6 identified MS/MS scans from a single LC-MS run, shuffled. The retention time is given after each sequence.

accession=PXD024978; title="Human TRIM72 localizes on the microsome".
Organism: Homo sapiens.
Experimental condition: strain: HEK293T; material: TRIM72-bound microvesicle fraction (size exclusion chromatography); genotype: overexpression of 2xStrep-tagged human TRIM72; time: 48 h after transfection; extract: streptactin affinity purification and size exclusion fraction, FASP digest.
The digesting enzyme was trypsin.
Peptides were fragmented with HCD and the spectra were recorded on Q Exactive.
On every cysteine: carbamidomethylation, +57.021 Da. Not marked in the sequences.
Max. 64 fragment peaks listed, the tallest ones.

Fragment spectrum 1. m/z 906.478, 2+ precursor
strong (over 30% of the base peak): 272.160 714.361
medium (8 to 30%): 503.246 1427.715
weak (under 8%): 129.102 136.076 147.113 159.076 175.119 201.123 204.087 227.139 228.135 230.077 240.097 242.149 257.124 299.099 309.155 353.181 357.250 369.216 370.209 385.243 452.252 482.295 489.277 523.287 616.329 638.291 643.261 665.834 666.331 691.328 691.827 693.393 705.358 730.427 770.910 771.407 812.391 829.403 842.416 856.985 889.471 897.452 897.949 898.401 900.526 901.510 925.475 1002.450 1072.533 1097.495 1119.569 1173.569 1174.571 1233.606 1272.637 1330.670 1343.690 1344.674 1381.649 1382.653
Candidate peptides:
  SALLPPGGPPPPDLPGSKD - secure
Annotated peaks:
159.076: b2+
272.160: b3+
309.155: int. PPGG
357.250: a4+
370.209: int. PGSK
385.243: b4+
482.295: b5+
503.246: y5+
616.329: y6+
665.834: y14++
666.331: y14++ M+1
693.393: b8+
705.358: y15-H2O++
714.361: y15++
770.910: y16++
771.407: y16++ M+1
1119.569: y11+
1233.606: y13+
1330.670: y14+
1427.715: y15+
RT (min): 39.8

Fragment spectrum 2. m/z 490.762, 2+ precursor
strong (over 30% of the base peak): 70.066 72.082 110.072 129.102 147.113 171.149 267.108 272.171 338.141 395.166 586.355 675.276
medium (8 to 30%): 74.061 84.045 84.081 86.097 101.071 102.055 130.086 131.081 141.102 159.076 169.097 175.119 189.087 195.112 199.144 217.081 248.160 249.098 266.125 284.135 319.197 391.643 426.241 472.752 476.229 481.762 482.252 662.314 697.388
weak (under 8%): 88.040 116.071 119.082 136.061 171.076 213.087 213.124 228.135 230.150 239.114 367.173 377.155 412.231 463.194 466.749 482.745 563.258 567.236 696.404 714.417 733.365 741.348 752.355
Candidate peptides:
  (ac)-SHQPAVATK - secure
Annotated peaks:
70.066: P immonium
72.082: V immonium
74.061: T immonium
84.045: Q-NH3 immonium
84.081: K-NH3 immonium
101.071: Q immonium
102.055: a1+
110.072: H immonium
129.102: y1-H2O+
130.086: y1-NH3+
141.102: int. PA-CO
147.113: y1+
169.097: int. PA
230.150: y2-H2O+
239.114: a2+
248.160: y2+
249.098: b2-H2O+
266.125: int. HQ
267.108: b2+
319.197: y3+
367.173: a3+
377.155: b3-H2O+
395.166: b3+
426.241: y8++
481.762: prec-H2O++
482.252: prec-NH3++
563.258: b5+
586.355: y6+
696.404: y7-H2O+
697.388: y7-NH3+
714.417: y7+
733.365: b7+
RT (min): 21.1

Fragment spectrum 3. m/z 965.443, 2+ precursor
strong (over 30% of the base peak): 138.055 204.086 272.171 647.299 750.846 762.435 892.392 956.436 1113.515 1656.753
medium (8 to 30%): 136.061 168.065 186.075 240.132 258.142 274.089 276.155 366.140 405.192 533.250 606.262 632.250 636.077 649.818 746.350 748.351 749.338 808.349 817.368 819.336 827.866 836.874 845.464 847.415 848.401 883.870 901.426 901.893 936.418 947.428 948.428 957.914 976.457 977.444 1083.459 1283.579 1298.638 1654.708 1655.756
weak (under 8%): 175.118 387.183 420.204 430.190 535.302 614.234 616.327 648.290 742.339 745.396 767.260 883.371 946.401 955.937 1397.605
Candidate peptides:
  GSLGDSDGKHETVNQEEK - secure
Annotated peaks:
240.132: b3-H2O+
258.142: b3+
276.155: y2+
387.183: y3-H2O+
405.192: y3+
430.190: b5+
533.250: y4+
614.234: b7-H2O+
632.250: b7+
647.299: y5+
649.818: y11++
742.339: y13-NH3++
750.846: y13++
808.349: y14++
817.368: b9+
827.866: b16++
836.874: y15++
847.415: y7+
883.371: b17-H2O++
883.870: b17-NH3++
892.392: b17++
936.418: b10-H2O+
956.436: prec-H2O++
976.457: y8+
1083.459: b11+
1113.515: y9+
1283.579: b13+
1298.638: y11+
1397.605: b14+
1654.708: b16+
RT (min): 21.7

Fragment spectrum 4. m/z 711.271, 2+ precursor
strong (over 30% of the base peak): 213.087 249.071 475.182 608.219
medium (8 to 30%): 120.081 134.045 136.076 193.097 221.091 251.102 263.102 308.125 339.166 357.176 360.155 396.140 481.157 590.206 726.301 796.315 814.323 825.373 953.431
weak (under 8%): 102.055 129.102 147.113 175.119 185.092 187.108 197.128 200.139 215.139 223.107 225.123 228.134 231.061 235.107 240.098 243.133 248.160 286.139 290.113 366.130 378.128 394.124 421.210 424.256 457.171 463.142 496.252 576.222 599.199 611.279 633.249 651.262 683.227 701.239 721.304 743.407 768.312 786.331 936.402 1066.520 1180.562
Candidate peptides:
  GYSYDDIPDFDD - secure
Annotated peaks:
120.081: F immonium
134.045: y1+
136.076: Y immonium
185.092: int. PD-CO
193.097: a2+
213.087: int. PD
221.091: b2+
223.107: int. YS-CO
231.061: y2-H2O+
235.107: int. DF-CO
249.071: y2+
251.102: int. YS
263.102: int. DF
290.113: b3-H2O+
308.125: b3+
360.155: int. PDF
366.130: int. SYD
378.128: y3-H2O+
394.124: int. YDD
396.140: y3+
475.182: int. PDFD
481.157: int. SYDD
590.206: y5-H2O+
608.219: y5+
683.227: b6-H2O+
701.239: b6+
721.304: y6+
786.331: a7+
796.315: b7-H2O+
814.323: b7+
Probably co-isolated: ELNIQVDDSYAR, 2+, precursor 711.85. Ions: y1+ 175.119, b2+ 243.133, b3+ 357.176, y4+ 496.252, y5+ 611.279, y6+ 726.301, y7+ 825.373, y8+ 953.431, y9+ 1066.520, y10+ 1180.562
RT (min): 38.1

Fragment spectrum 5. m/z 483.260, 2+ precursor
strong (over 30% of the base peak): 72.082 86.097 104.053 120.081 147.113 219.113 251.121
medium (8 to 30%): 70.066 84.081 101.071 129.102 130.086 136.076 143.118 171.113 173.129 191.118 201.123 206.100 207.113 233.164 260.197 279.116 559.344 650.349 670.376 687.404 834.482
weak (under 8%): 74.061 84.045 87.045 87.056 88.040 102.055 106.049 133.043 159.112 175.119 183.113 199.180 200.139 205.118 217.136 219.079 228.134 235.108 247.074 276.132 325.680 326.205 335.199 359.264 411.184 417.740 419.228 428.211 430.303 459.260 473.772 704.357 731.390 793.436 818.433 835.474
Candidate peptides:
  MFQEAVIK - secure
Annotated peaks:
72.082: V immonium
84.045: E-H2O immonium
84.081: K-NH3 immonium
86.097: L/I immonium
101.071: Q immonium
102.055: E immonium
104.053: M immonium
120.081: F immonium
129.102: y1-H2O+
130.086: y1-NH3+
143.118: int. AV-CO
147.113: y1+
171.113: int. AV
251.121: a2+
260.197: y2+
276.132: int. FQ
279.116: b2+
335.199: y6-H2O++
359.264: y3+
417.740: y7++
428.211: int. QEAV
430.303: y4+
559.344: y5+
670.376: y6-NH3+
687.404: y6+
RT (min): 31.1

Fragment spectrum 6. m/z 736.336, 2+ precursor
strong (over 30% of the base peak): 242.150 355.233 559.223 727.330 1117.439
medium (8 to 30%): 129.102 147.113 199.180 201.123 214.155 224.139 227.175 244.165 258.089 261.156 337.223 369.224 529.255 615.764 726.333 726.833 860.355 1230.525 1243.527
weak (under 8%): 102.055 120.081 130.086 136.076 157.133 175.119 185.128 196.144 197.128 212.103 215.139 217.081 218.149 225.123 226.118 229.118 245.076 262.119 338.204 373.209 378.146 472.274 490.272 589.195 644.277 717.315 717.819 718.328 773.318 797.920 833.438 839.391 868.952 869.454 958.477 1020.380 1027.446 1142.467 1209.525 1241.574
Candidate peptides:
  QLLPCSEDCPPR - secure
Annotated peaks:
102.055: E immonium
175.119: y1+
199.180: int. LL-CO
214.155: a2+
217.081: int. SE
224.139: b2-H2O+
225.123: b2-NH3+
227.175: int. LL
242.150: b2+
245.076: int. ED
258.089: int. PC
337.223: b3-H2O+
338.204: b3-NH3+
355.233: b3+
369.224: y3+
529.255: y4+
559.223: y9++
589.195: int. PCSED
615.764: y10++
644.277: y5+
727.330: prec-H2O++
773.318: y6+
860.355: y7+
1020.380: y8+
1117.439: y9+
1230.525: y10+
RT (min): 29.6